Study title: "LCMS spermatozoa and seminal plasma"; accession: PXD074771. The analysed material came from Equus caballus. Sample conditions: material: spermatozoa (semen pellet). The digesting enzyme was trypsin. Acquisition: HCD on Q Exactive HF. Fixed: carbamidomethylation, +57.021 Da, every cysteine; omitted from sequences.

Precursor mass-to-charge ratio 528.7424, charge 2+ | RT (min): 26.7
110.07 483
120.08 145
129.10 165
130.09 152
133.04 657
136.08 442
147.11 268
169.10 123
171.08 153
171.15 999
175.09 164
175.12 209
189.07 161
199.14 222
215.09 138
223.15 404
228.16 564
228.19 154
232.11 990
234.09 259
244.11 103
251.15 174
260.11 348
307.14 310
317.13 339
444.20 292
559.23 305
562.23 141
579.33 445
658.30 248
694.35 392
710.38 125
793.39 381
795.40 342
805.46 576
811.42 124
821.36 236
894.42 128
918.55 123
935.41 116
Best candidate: CTTDGSLFR
Match probability: 99%
Chemical formula: C43H69N13O16S | Bonds covered: 4 of 8 | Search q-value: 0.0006 | Order not fixed by the main ion series: C1-T2, G5-F8
Fragment matches: 175.12 [y_1 +R], 579.33 [y_5], 694.35 [y_6 +D], 795.40 [y_7 +T], 133.04 [a_1], 234.09 [a_2], 120.08 [F immonium]
Probable second peptide in the scan: VVCVGMNYVDHCK, charge 3, m/z 527.57; its peaks: 147.11 [y_1], 199.14 [b_2], 307.14 [y_2], 444.20 [y_3], 559.23 [y_4], 658.30 [y_5], 821.36 [y_6], 935.41 [y_7]